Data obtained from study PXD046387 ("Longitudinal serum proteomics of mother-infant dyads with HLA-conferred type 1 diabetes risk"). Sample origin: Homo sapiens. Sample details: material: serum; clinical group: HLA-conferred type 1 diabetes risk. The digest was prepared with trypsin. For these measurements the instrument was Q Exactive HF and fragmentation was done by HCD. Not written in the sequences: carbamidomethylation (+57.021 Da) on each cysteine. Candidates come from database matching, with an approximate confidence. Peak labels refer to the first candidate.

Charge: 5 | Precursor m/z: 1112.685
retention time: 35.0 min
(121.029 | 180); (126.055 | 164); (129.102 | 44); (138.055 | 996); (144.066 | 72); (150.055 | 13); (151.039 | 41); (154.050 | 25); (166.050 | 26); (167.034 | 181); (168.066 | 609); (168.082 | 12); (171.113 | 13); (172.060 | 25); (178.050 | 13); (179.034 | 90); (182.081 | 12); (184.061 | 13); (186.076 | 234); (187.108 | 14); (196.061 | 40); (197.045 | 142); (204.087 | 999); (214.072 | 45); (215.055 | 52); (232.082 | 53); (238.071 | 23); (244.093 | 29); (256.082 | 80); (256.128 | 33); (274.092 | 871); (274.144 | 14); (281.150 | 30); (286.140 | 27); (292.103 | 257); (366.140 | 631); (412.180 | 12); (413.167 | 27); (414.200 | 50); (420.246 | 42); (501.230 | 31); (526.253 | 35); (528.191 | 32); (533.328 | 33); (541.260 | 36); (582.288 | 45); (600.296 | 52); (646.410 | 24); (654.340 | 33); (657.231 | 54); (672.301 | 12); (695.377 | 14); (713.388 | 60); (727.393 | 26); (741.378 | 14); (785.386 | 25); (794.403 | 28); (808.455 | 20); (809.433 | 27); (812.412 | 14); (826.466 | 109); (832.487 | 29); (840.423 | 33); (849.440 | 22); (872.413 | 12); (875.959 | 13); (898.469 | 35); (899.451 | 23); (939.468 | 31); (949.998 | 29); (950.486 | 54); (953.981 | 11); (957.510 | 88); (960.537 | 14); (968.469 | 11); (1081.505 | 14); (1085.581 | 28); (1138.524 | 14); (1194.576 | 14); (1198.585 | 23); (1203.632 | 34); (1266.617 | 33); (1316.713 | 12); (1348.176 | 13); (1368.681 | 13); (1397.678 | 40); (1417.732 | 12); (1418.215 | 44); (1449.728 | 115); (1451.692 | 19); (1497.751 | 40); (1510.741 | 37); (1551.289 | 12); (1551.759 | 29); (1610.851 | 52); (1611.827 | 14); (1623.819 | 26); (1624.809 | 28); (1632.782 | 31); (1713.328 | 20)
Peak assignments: 129.102 is y(1)-H2O | 138.055 is ox HexNAc fragment | 144.066 is ox HexNAc fragment | 168.066 is ox HexNAc-2H2O | 186.076 is ox HexNAc-H2O | 187.108 is int. VS | 204.087 is ox HexNAc | 244.093 is int. NE | 366.140 is ox HexHexNAc | 420.246 is y(4) | 528.191 is ox Hex2HexNAc | 533.328 is y(5) | 646.410 is y(6) | 832.487 is y(7) | 960.537 is y(8) | 1203.632 is y(10) | 1266.617 is b(23)-NH3(2+) | 1316.713 is y(11) | 1348.176 is Y0(2+) | 1449.728 is Y1(2+) | 1713.328 is Y4(2+)
Candidate: M(+15.99)VSHHNLTTGATLINEQWLLTTAK carrying about 2864 Da of N-glycan of unsettled composition
Match confidence: 0.90
Lower-ranked matches: n/a
Neutral mass: 5558.389 Da